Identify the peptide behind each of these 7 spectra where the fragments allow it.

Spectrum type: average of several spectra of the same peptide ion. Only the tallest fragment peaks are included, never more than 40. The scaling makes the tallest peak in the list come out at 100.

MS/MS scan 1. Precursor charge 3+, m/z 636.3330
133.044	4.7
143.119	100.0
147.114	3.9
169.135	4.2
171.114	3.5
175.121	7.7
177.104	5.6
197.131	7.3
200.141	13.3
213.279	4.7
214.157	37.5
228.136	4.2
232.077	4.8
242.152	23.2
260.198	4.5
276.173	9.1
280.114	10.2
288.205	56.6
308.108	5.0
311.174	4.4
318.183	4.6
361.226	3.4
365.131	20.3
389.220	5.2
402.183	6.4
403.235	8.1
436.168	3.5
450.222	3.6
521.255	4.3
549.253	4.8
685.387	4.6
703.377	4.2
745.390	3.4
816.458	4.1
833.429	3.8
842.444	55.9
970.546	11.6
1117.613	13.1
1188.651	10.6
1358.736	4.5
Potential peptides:
1. (cam)-IAC(cam)FGLAFKPNIDDLR - 99%
Theoretical neutral mass: 1905.9771 Da; Matched intensity: 88%; Source protein: UDP-N-acetyl-D-mannosamine dehydrogenase (wecC, P27829); Location: 323-338
Peak labels:
- Imm-C(cam), 133.044
- a1, 143.119
- b1, 171.114
- y1, 175.121
- int. NI-CO, 200.141
- a2, 214.157
- int. NI, 228.136
- int. AC(cam), 232.077
- b2, 242.152
- int. FK, 276.173
- int. C(cam)F-CO, 280.114
- y2, 288.205
- int. C(cam)F, 308.108
- int. FGL, 318.183
- int. C(cam)FG, 365.131
- int. FGLA, 389.220
- b3, 402.183
- y3, 403.235
- int. AC(cam)FG, 436.168
- a4, 521.255
- b4, 549.253
- y6, 745.390
- y14++, 833.429
- y7, 842.444
- y8, 970.546
- y9, 1117.613
- y10, 1188.651

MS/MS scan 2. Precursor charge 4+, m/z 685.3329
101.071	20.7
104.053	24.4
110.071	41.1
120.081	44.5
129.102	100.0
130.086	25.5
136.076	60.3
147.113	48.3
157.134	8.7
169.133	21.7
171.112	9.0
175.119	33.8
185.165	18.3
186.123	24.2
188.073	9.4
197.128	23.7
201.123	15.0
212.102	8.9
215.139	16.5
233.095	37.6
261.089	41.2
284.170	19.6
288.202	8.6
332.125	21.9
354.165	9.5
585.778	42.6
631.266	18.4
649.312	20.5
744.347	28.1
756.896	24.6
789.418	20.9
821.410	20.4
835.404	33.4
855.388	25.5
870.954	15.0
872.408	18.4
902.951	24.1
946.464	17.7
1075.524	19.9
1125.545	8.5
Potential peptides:
1. MEAAGKPTDKPNLVC(cm)GPVQIC(cm)WHK - 90%
Theoretical neutral mass: 2737.3026 Da; Matched intensity: 44%
Peak labels:
- Imm-Q, 101.071
- Imm-M, 104.053
- Imm-H, 110.071
- y1-H2O, 129.102
- y1-NH3, 130.086
- y1, 147.113
- a2, 233.095
- b2, 261.089
- y2, 284.170
- b3, 332.125
- y4, 631.266
- y5, 744.347
- y6, 872.408
- y9, 1125.545

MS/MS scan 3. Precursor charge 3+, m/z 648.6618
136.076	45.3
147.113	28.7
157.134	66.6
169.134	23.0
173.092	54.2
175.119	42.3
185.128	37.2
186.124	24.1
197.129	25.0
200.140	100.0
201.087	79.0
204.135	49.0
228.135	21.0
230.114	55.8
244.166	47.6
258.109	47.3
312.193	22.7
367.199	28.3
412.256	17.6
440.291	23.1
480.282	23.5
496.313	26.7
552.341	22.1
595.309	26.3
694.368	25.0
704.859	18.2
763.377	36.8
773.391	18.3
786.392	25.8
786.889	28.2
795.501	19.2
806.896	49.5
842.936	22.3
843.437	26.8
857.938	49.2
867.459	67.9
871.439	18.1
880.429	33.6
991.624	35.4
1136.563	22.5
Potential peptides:
1. ALFSGGEETK(cam)PTEQPAPK - 35%
2. ALFSGGE(cam)ETKPTEQPAPK - 25%
3. ALFSGGEE(cam)TKPTEQPAPK - 25%
Source protein: Ribonuclease E (rne, P21513); Location: 580-597
Peak labels for the first candidate:
- y1, 147.113
- a2, 157.134
- b2, 185.128
- y2, 244.166
- y4, 412.256
- y14++, 763.377
- y15++, 806.896
- y8, 867.459
- y16++, 880.429

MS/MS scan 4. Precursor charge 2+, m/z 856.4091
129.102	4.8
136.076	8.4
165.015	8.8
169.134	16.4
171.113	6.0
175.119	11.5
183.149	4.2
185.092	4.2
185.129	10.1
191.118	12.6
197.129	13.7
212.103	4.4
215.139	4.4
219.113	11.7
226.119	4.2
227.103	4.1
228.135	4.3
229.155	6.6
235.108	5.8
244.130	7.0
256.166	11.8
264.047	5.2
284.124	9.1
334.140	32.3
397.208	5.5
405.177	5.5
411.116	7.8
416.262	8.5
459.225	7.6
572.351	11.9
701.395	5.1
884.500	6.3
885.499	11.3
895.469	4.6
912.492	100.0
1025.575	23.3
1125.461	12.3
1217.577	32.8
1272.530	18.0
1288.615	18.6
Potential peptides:
1. AFDFAC(diox)LPNEGVGLAR - 99%
Theoretical neutral mass: 1710.8036 Da; Matched intensity: 49%; Source protein: Phosphoenolpyruvate synthase (ppsA, P23538); Location: 496-511
Peak labels:
- int. GL, 171.113
- y1, 175.119
- int. LA, 185.129
- a2, 191.118
- int. PN, 212.103
- b2, 219.113
- b3, 334.140
- y4, 416.262
- y6, 572.351
- y7, 701.395
- y9-NH3, 895.469
- y9, 912.492
- y10, 1025.575

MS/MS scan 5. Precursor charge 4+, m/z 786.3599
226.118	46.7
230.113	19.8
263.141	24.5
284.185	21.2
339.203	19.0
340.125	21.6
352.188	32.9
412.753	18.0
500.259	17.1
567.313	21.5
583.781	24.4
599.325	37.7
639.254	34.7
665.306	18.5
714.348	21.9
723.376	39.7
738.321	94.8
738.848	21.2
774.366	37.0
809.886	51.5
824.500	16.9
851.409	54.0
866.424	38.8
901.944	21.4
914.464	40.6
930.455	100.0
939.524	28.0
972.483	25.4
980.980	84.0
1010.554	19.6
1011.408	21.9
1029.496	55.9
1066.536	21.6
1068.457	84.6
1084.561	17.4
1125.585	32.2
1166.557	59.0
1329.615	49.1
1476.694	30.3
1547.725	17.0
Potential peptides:
1. DSHPMAVMC(pyrocam)GITGALAAFYHDSLDVNNPR - 99%
Theoretical neutral mass: 3141.4107 Da; Matched intensity: 62%; Source protein: Citrate synthase (gltA, P0ABH7); Location: 128-156
Peak labels:
- int. TGA, 230.113
- b3, 340.125
- y4, 500.259
- y10++, 583.781
- y5, 599.325
- b6, 639.254
- y11++, 665.306
- y6, 714.348
- b7, 738.321
- y12++, 738.848
- y13++, 774.366
- y14++, 809.886
- y15++, 866.424
- y16++, 901.944
- y8, 914.464
- y17++, 930.455
- y18++, 980.980
- y9, 1029.496
- y10, 1166.557
- y11, 1329.615
- y12, 1476.694
- y13, 1547.725

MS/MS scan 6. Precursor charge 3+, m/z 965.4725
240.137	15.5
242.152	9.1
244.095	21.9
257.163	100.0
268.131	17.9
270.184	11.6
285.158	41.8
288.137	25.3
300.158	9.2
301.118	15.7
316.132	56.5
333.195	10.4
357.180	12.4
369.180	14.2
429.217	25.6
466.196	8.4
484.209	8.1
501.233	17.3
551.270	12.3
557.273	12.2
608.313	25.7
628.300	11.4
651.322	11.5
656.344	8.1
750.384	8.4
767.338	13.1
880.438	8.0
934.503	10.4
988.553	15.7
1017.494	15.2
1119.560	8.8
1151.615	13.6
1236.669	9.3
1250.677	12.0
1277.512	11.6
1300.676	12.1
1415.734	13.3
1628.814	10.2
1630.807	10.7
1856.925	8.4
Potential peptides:
1. (cam)-NLTDYGAFVDLGGVDGLLHITDM(ox)AWK - 90%
Theoretical neutral mass: 2893.3956 Da; Matched intensity: 47%; Source protein: Small ribosomal subunit protein bS1 (rpsA, P0AG67); Location: 201-226
Peak labels:
- a2, 257.163
- b2-NH3, 268.131
- b2, 285.158
- y2, 333.195
- b3-NH3, 369.180
- b4-NH3, 484.209
- b4, 501.233
- y4, 551.270
- y9-NH3++, 557.273
- y6, 767.338
- y7, 880.438
- y8, 1017.494
- y11-CH4SO, 1236.669
- y11, 1300.676
- y12, 1415.734
- y15, 1628.814
- y17, 1856.925

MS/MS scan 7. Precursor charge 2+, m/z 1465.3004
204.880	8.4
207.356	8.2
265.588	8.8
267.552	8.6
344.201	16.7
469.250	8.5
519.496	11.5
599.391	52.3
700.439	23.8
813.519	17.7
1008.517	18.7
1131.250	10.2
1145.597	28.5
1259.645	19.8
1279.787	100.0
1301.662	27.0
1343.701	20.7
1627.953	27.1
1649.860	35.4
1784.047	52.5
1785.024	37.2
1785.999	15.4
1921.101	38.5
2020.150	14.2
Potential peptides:
1. FTIAASFGNVHGVYK(cm)PGNVVLTPTILR - 90%
Theoretical neutral mass: 2928.5862 Da; Matched intensity: 55%; Source protein: Fructose-bisphosphate aldolase class 2 (fbaA, P0AB71); Location: 217-243
Peak labels:
- b3-H2O, 344.201
- y5, 599.391
- y6, 700.439
- y7, 813.519
- b10, 1008.517
- b11, 1145.597
- y12, 1279.787
- b13, 1301.662
- y16, 1785.024
- y16 M+1, 1785.999

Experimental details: Sample: Escherichia coli. The technique used to fragment the peptides was HCD.